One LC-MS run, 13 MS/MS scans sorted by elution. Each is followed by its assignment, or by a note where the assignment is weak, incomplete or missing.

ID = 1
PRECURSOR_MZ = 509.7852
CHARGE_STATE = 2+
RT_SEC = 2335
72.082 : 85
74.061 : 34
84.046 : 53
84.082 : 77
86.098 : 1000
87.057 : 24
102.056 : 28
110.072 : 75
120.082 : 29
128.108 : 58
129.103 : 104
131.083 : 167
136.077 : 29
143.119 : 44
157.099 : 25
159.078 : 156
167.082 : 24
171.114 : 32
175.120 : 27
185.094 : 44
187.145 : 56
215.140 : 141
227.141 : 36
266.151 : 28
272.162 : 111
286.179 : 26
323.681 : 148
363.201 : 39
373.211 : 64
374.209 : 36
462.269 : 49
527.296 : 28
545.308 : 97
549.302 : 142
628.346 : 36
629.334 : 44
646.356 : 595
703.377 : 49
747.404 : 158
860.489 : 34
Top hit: unassigned
Neutral mass: 1017.556 Da

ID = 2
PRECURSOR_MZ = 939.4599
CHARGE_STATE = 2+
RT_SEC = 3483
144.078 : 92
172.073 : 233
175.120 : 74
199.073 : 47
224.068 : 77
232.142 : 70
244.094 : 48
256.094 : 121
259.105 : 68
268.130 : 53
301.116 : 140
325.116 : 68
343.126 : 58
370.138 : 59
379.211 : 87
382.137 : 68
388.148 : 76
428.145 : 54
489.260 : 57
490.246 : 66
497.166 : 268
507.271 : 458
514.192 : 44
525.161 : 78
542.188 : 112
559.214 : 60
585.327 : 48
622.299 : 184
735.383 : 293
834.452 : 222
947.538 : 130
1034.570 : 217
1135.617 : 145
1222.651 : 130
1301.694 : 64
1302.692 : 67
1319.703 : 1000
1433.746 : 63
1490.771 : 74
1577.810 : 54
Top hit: [+57.0215]-GGESGNPSTSLVLDQFGR
Assignment confidence: likely, 65%
Neutral mass: 1876.905 Da
Explained peaks: 144.08 is a_2, 172.07 is b_2, 175.12 is y_1, 232.14 is y_2, 244.09 is internal DQ, 259.11 is internal SGN, 301.12 is b_3, 370.14 is b_4-H2O, 379.21 is y_3, 388.15 is b_4, 489.26 is y_4-H2O, 490.25 is y_4-NH3, 507.27 is y_4, 542.19 is b_6-NH3, 559.21 is b_6, 585.33 is internal PSTSLV, 622.30 is y_5, 735.38 is y_6, 834.45 is y_7, 947.54 is y_8, 1034.57 is y_9, 1135.62 is y_10, 1222.65 is y_11, 1301.69 is y_12-H2O, 1302.69 is y_12-H2O 13C, 1319.70 is y_12, 1433.75 is y_13, 1490.77 is y_14, 1577.81 is y_15

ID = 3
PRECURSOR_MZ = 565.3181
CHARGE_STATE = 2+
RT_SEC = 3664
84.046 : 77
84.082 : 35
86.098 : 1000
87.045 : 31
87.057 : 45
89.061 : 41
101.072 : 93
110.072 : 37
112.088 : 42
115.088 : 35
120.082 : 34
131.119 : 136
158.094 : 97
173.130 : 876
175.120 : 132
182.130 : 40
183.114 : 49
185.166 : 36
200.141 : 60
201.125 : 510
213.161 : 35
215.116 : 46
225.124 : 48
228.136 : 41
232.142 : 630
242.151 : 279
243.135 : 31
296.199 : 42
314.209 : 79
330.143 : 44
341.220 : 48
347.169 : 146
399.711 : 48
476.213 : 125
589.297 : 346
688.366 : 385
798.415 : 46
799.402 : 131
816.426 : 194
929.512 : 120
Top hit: SLLQVLEDGR
Assignment confidence: near certain, 99%
Calculated mass: 1128.6139 Da
Bonds covered: 8 of 9
From protein: ATP-dependent Clp protease ATP-binding subunit ClpC1 (clpC1, A0R574)
Neutral mass: 1128.622 Da
Cleavage: one end was not made by the enzyme
Explained peaks: 84.05 is imm(E-H2O), 86.10 is imm(L/I), 101.07 is imm(Q), 112.09 is imm(R-NH3), 158.09 is y_1-NH3, 173.13 is a_2, 175.12 is y_1, 183.11 is b_2-H2O, 185.17 is internal VL-CO, 200.14 is internal QV-CO, 201.13 is b_2, 213.16 is internal VL, 215.12 is y_2-NH3, 225.12 is internal LE-H2O, 228.14 is internal QV, 232.14 is y_2, 242.15 is internal LQ, 243.14 is internal LE, 296.20 is b_3-H2O, 314.21 is b_3, 330.14 is y_3-NH3, 341.22 is internal LQV, 347.17 is y_3, 399.71 is y_7-H2O 2+, 476.21 is y_4, 589.30 is y_5, 688.37 is y_6, 798.42 is y_7-H2O, 799.40 is y_7-NH3, 816.43 is y_7, 929.51 is y_8

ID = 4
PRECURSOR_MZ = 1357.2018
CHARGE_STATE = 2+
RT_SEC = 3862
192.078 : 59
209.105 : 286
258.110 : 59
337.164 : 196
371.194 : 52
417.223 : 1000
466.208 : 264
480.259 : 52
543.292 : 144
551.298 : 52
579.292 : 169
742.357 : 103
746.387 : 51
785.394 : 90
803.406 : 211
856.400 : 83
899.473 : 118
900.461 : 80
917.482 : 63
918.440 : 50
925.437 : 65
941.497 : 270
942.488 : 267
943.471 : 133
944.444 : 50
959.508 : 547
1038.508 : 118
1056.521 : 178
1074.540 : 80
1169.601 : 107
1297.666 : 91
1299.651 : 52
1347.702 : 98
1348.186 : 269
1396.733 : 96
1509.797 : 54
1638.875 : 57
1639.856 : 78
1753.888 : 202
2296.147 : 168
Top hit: AHQEIYNSLLQVLEDGRLTDGQGR isolated at M+1
Assignment confidence: near certain, 99%
Calculated mass: 2711.3627 Da
Bonds covered: 14 of 23
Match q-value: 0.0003
From protein: ATP-dependent Clp protease ATP-binding subunit ClpC1 (clpC1, A0R574)
Neutral mass: 2712.389 Da (M+1 peak)
Explained peaks: 209.11 is b_2, 258.11 is internal QE, 337.16 is b_3, 371.19 is internal QEI, 417.22 is y_4, 466.21 is b_4, 551.30 is a_5, 579.29 is b_5, 742.36 is b_6, 746.39 is y_7, 856.40 is b_7, 941.50 is y_9-H2O, 942.49 is y_9-NH3, 959.51 is y_9, 1038.51 is b_9-H2O, 1056.52 is b_9, 1074.54 is y_10, 1169.60 is b_10, 1297.67 is b_11, 1299.65 is y_12-NH3, 1347.70 is prec-H2O 2+, 1348.19 is prec-NH3 2+, 1396.73 is b_12, 1638.88 is b_14, 1639.86 is y_15-NH3, 1753.89 is b_15

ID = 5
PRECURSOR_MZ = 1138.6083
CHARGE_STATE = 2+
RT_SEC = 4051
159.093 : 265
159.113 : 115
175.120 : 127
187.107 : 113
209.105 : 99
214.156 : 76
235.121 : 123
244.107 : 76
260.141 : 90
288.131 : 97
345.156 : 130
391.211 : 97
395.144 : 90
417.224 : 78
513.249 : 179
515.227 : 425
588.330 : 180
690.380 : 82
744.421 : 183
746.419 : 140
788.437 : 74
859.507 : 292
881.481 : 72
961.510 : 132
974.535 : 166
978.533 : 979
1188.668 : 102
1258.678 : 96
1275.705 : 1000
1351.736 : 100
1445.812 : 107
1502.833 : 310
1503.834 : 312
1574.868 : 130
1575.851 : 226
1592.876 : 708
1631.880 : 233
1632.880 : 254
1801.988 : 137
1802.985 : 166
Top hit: SVTWGIEGGLPSIPHGVWLNR isolated at M+1
Assignment confidence: near certain, 99%
Calculated mass: 2274.1909 Da
Bonds covered: 11 of 20
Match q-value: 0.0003
From protein: N-methylhydantoinase (MSMEI_3878, I7GB01)
Neutral mass: 2275.202 Da (M+1 peak)
Explained peaks: 159.09 is imm(W), 159.11 is a_2, 175.12 is y_1, 187.11 is b_2, 235.12 is internal PH, 345.16 is internal TWG, 391.21 is internal PHGV, 513.25 is b_5-H2O, 588.33 is y_4, 690.38 is internal PHGVWL, 744.42 is y_6, 881.48 is y_7, 961.51 is y_8-NH3, 978.53 is y_8, 1258.68 is y_11-NH3, 1275.71 is y_11, 1445.81 is y_13, 1502.83 is y_14, 1503.83 is y_14 13C, 1631.88 is y_15, 1632.88 is y_15 13C, 1801.99 is y_17, 1802.99 is y_17 13C

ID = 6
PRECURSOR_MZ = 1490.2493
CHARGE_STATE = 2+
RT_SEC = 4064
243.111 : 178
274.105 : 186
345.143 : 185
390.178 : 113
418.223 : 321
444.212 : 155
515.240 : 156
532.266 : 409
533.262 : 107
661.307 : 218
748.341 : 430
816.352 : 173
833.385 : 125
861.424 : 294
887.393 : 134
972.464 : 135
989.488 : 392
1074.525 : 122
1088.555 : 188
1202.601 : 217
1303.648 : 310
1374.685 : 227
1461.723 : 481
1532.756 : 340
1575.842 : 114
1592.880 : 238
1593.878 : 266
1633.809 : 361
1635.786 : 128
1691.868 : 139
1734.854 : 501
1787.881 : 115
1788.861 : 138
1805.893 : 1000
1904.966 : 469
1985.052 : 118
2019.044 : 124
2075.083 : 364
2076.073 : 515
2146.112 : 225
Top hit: ATGDVFNQAGLVATTASATNVQLSENGWR isolated at M+1
Assignment confidence: near certain, 99%
Calculated mass: 2977.4530 Da
Bonds covered: 20 of 28
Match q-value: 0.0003
Neutral mass: 2978.484 Da (M+1 peak)
Explained peaks: 243.11 is internal NQ, 274.11 is internal TGD, 345.14 is b_4, 390.18 is internal FNQ, 418.22 is y_3, 444.21 is b_5, 515.24 is y_4-NH3, 532.27 is y_4, 661.31 is y_5, 748.34 is y_6, 816.35 is b_8-NH3, 833.39 is b_8, 861.42 is y_7, 887.39 is b_9-NH3, 972.46 is y_8-NH3, 989.49 is y_8, 1074.53 is b_11, 1088.56 is y_9, 1202.60 is y_10, 1303.65 is y_11, 1374.69 is y_12, 1461.72 is y_13, 1532.76 is y_14, 1633.81 is y_15, 1734.85 is y_16, 1787.88 is y_17-H2O, 1788.86 is y_17-NH3, 1805.89 is y_17, 1904.97 is y_18, 2075.08 is y_20, 2076.07 is y_20 13C, 2146.11 is y_21

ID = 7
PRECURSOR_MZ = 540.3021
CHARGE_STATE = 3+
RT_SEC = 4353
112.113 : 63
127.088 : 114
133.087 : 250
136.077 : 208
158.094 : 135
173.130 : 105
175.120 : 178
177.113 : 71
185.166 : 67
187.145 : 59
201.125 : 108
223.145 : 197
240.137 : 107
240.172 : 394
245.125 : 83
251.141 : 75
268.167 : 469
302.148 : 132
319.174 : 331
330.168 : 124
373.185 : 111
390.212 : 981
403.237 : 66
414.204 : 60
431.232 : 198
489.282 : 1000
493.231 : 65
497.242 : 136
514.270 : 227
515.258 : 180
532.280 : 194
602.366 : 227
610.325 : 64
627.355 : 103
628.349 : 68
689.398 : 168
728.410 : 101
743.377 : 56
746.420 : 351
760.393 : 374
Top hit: [+26.0157]-QLYTLDLGSLVAGSR
Assignment confidence: very likely, 85%
Calculated mass: 1617.8726 Da
Bonds covered: 11 of 14
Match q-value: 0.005
From protein: ATP-dependent Clp protease ATP-binding subunit ClpC1 (clpC1, A0R574)
Neutral mass: 1617.884 Da
Explained peaks: 127.09 is a_1, 136.08 is imm(Y), 158.09 is y_1-NH3, 173.13 is internal SL-CO, 175.12 is y_1, 201.13 is internal SL, 240.17 is a_2, 245.13 is y_2-NH3, 251.14 is b_2-NH3, 268.17 is b_2, 302.15 is y_3-NH3, 319.17 is y_3, 330.17 is internal TLD, 373.19 is y_4-NH3, 390.21 is y_4, 403.24 is a_3, 414.20 is b_3-NH3, 431.23 is b_3, 489.28 is y_5, 493.23 is internal YTLD, 514.27 is b_4-H2O, 515.26 is b_4-NH3, 532.28 is b_4, 602.37 is y_6, 627.36 is b_5-H2O, 689.40 is y_7, 728.41 is y_8-H2O, 746.42 is y_8, 760.39 is b_6

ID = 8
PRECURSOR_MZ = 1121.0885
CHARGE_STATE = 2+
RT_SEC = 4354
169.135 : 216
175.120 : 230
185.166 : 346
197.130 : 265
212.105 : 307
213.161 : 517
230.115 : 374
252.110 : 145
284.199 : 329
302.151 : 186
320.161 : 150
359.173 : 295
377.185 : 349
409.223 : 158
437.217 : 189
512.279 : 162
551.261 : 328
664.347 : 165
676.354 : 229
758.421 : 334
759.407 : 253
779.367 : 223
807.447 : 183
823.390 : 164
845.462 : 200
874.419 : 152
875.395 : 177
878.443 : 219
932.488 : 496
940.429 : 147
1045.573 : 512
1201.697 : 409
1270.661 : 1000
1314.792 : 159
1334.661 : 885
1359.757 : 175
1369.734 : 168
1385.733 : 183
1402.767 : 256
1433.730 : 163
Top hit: LVAFTQFVPVLSDM[+15.9949]TDELAK isolated at M+1
Assignment confidence: very likely, 90%
Calculated mass: 2239.1446 Da
Bonds covered: 6 of 19
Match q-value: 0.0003
From protein: ABC transporter solute-binding protein (MSMEI_3196, I7GAV7)
Neutral mass: 2240.162 Da (M+1 peak)
Explained peaks: 185.17 is a_2, 213.16 is b_2, 284.20 is b_3, 302.15 is internal AFT-H2O, 320.16 is internal AFT, 359.17 is internal FTQ-H2O, 377.19 is internal FTQ, 676.35 is y_6, 807.45 is b_7, 823.39 is y_7, 874.42 is y_8-CH4SO, 1270.66 is y_12-CH4SO, 1334.66 is y_12, 1369.73 is y_13-CH4SO, 1433.73 is y_13

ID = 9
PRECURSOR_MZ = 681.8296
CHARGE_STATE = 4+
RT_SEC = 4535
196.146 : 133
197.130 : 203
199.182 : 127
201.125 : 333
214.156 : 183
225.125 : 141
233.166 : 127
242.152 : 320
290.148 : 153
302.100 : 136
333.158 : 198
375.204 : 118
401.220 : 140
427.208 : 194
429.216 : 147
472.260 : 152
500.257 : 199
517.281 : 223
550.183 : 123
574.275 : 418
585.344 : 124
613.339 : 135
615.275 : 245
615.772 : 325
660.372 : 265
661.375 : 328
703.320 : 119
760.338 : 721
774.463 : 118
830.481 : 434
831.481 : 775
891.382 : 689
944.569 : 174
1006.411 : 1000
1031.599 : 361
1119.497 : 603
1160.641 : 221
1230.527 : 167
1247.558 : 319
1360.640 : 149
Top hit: ALANFLFGDDDALIQIDMGEFHDR isolated at M+1
Assignment confidence: very likely, 90%
Calculated mass: 2722.2697 Da
Bonds covered: 11 of 23
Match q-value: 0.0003
From protein: ATP-dependent Clp protease ATP-binding subunit ClpC1 (clpC1, A0R574)
Neutral mass: 2723.289 Da (M+1 peak)
Explained peaks: 214.16 is internal IQ-CO, 242.15 is internal IQ, 290.15 is y_2, 302.10 is internal DDA, 333.16 is internal ANF, 375.20 is internal NFL, 427.21 is y_3, 500.26 is b_5-NH3, 517.28 is b_5, 574.28 is y_4, 613.34 is b_6-NH3, 615.28 is y_10-H2O 2+, 615.77 is y_10-NH3 2+, 703.32 is y_5, 760.34 is y_6, 891.38 is y_7, 1006.41 is y_8, 1119.50 is y_9, 1230.53 is y_10-NH3, 1247.56 is y_10, 1360.64 is y_11

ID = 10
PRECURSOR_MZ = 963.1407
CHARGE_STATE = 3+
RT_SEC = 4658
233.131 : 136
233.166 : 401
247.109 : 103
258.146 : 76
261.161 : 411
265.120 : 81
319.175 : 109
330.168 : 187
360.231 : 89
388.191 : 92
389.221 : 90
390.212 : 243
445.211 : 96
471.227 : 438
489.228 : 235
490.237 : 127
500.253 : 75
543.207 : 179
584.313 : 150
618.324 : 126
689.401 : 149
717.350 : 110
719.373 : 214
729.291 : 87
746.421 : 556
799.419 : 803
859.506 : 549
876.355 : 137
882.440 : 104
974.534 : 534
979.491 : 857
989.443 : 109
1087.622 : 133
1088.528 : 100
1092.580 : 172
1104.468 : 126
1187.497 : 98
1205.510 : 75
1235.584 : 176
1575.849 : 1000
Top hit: FIVPESGGDWFIDTMVIPYTTQNQK isolated at M+1
Assignment confidence: very likely, 90%
Calculated mass: 2885.3946 Da
Bonds covered: 9 of 24
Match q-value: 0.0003
From protein: ABC transporter solute-binding protein (MSMEI_3196, I7GAV7)
Neutral mass: 2886.400 Da (M+1 peak)
Explained peaks: 233.17 is a_2, 258.15 is y_2-NH3, 261.16 is b_2, 330.17 is internal IDT, 360.23 is b_3, 389.22 is y_3, 445.21 is internal TTQN, 500.25 is y_4-NH3, 543.21 is internal PESGGD, 618.32 is y_5, 719.37 is y_6, 882.44 is y_7, 979.49 is y_8, 1092.58 is y_9, 1235.58 is b_11

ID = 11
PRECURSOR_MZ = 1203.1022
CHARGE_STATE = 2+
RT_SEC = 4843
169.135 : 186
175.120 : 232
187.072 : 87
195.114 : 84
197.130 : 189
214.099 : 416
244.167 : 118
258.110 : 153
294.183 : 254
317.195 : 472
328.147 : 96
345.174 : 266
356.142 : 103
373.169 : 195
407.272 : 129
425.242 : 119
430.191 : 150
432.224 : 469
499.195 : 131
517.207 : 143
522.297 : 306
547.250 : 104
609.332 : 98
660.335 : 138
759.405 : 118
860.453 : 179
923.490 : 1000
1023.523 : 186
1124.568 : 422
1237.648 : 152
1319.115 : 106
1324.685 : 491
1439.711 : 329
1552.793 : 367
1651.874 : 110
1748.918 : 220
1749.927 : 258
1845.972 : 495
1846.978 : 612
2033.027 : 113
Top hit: WWGEPPVLDSITYTVLDDAAR isolated at M+1
Assignment confidence: near certain, 99%
Calculated mass: 2403.1747 Da
Bonds covered: 18 of 20
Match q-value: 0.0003
From protein: Bacterial extracellular solute-binding protein, family protein 5 (MSMEG_4999, A0R261)
Neutral mass: 2404.190 Da (M+1 peak)
Explained peaks: 169.14 is internal PV-CO, 175.12 is y_1, 187.07 is internal GE, 195.11 is internal PP, 197.13 is internal PV, 258.11 is internal DAA, 294.18 is internal PPV, 317.20 is y_3, 345.17 is a_2, 373.17 is b_2, 425.24 is internal PVLD, 430.19 is b_3, 432.22 is y_4, 522.30 is internal PPVLD, 547.25 is y_5, 609.33 is internal PPVLDS, 660.34 is y_6, 759.41 is y_7, 860.45 is y_8, 923.49 is y_17 2+, 1023.52 is y_9, 1124.57 is y_10, 1237.65 is y_11, 1324.69 is y_12, 1439.71 is y_13, 1552.79 is y_14, 1651.87 is y_15, 1748.92 is y_16, 1749.93 is y_16 13C, 1845.97 is y_17, 1846.98 is y_17 13C

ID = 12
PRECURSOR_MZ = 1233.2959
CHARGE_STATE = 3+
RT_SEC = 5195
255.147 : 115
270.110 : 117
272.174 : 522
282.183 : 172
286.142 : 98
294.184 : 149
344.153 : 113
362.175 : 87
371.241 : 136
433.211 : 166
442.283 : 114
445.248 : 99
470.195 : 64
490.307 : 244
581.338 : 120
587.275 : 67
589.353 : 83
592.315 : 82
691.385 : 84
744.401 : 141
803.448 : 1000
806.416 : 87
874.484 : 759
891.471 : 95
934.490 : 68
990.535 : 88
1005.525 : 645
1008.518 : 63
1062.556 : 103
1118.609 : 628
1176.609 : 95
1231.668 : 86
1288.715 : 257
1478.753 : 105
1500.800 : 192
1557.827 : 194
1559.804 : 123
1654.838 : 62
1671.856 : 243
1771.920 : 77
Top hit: GLEPLAYFVDAETAAVDYVNGPDGLLMAPTYAVPR isolated at M+2
Assignment confidence: near certain, 98%
Calculated mass: 3694.8229 Da
Bonds covered: 16 of 34
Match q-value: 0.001
From protein: 3-ketoacyl-CoA thiolase (MSMEG_0373, A0QPE8)
Neutral mass: 3696.866 Da (M+2 peak)
Explained peaks: 255.15 is y_2-NH3, 270.11 is internal GPD, 272.17 is y_2, 282.18 is internal PLA, 286.14 is internal VDA, 362.18 is internal FVD, 371.24 is y_3, 433.21 is internal FVDA, 442.28 is y_4, 445.25 is internal PLAY, 581.34 is b_6, 592.32 is internal PLAYF, 691.39 is internal PLAYFV, 744.40 is b_7, 803.45 is y_7, 874.48 is y_8, 891.47 is b_8, 990.54 is b_9, 1005.53 is y_9, 1118.61 is y_10, 1176.61 is b_11, 1288.72 is y_12, 1500.80 is y_14, 1557.83 is y_15, 1654.84 is y_16-NH3, 1671.86 is y_16

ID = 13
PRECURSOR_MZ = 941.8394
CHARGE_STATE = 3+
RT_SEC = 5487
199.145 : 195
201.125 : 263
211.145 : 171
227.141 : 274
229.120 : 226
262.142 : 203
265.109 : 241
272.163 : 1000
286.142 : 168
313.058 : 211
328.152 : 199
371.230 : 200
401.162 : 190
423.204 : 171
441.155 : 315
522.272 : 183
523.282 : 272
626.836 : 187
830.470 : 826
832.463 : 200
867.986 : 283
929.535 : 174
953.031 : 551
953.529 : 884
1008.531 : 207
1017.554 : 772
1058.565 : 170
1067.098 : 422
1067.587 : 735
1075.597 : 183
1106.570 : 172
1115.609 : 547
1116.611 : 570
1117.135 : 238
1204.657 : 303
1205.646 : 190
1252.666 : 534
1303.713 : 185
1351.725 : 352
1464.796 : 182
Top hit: [+26.0157]-IMLDLFMAQRFMLAWRQWLTAR
Assignment confidence: long shot, 30%
Neutral mass: 2822.496 Da
Explained peaks: 867.99 is y_13 2+, 1106.57 is y_17 2+, 1116.61 is y_8

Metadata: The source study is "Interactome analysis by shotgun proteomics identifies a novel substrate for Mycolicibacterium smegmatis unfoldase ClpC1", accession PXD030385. The biological source of the sample is Mycolicibacterium smegmatis MC2 155. Experimental condition: strain: MC2155; treatment: anti-FLAG co-immunoprecipitation. The peptides come from proteins digested with trypsin. MS used: Q Exactive.